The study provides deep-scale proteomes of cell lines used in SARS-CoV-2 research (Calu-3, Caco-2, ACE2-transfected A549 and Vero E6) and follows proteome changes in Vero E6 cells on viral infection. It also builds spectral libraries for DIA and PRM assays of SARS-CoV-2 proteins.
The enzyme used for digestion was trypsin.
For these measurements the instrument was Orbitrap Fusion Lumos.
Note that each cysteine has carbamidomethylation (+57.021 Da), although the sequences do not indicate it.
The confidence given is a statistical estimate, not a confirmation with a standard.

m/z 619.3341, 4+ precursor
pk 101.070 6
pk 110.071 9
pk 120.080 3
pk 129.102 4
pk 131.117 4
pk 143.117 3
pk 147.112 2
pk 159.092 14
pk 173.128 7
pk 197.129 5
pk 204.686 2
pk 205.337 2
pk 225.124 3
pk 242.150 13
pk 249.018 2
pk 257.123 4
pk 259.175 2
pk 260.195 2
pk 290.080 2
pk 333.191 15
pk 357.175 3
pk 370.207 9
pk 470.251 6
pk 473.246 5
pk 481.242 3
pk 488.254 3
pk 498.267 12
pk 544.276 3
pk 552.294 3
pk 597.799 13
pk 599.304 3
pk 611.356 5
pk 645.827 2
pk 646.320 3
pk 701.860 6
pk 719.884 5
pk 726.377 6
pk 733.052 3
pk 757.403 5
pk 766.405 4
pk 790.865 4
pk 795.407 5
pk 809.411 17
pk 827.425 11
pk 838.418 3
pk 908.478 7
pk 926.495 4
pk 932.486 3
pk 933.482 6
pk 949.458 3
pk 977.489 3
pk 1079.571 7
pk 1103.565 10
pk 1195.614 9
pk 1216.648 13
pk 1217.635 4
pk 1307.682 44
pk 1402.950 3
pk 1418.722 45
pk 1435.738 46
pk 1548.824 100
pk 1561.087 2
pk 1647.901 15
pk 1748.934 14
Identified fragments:
147.112,y1 +K
333.191,y2 +W
470.251,y3 +H
795.407,y6 +PVE
597.799,y9^2 +NER
1307.682,y10 +L
1435.738,y11 +Q
1548.824,y12 +L
1647.901,y13 +V
1748.934,y14 +T
932.486,y15^2 +D
242.150,b3 +AGL
370.207,b4 +Q
498.267,b5 +Q
611.356,b6 +L
726.377,b7 +D
827.425,b8 +T
926.495,b9 +V
129.102,y1-H2O
645.827,y10-NH3^2
1418.722,y11-NH3
766.405,y12-NH3^2
481.242,b5-NH3
809.411,b8-H2O
908.478,b9-H2O
101.070,a2
197.129,internal-PV
257.123,internal-QQ
357.175,internal-QLD
110.071,Imm-H
159.092,Imm-W
Candidate: AGLQQLDTVLQLNERPVEHWK, near certain
Mods: none
Elemental formula: C110H176N32O33
Monoisotopic mass: 2473.3078 Da
Error: -0.2 ppm
Intensity explained: 77%
Backbone bonds with an ion: 14 of 20